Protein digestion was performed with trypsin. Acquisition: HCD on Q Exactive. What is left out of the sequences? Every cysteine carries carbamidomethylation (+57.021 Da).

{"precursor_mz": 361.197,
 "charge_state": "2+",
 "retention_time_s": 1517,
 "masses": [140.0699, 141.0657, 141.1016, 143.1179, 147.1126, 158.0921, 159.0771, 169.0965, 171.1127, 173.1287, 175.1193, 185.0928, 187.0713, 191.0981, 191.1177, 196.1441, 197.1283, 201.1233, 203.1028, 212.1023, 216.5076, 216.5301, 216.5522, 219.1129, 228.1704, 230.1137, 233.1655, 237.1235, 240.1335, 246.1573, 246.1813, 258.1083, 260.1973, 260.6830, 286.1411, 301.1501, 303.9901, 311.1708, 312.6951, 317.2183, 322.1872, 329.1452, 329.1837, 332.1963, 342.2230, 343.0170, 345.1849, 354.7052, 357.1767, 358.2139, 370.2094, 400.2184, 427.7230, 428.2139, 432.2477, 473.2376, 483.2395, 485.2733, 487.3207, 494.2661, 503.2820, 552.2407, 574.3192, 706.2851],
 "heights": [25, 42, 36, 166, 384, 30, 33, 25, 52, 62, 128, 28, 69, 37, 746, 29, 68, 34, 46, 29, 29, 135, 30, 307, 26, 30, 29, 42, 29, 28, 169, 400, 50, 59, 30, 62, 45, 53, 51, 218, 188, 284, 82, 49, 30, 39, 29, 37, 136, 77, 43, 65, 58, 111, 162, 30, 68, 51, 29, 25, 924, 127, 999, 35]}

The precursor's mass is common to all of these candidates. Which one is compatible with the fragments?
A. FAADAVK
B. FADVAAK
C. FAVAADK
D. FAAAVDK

A
Compare the matched b and y ions: 7 for A, 4 for B, 4 for C and 5 for D.

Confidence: secure
Fragment ions: internal-AV-CO 143.12 | y1 147.11 | internal-AD-CO 159.08 | internal-AV 171.11 | internal-AD 187.07 | a2 191.12 | b2 219.11 | y2-H2O 228.17 | y2 246.18 | internal-AAD 258.11 | internal-DAV 286.14 | y3 317.22 | internal-AADA 329.15 | internal-ADAV 357.18 | y4 432.25 | y5-H2O 485.27 | y5 503.28 | y6 574.32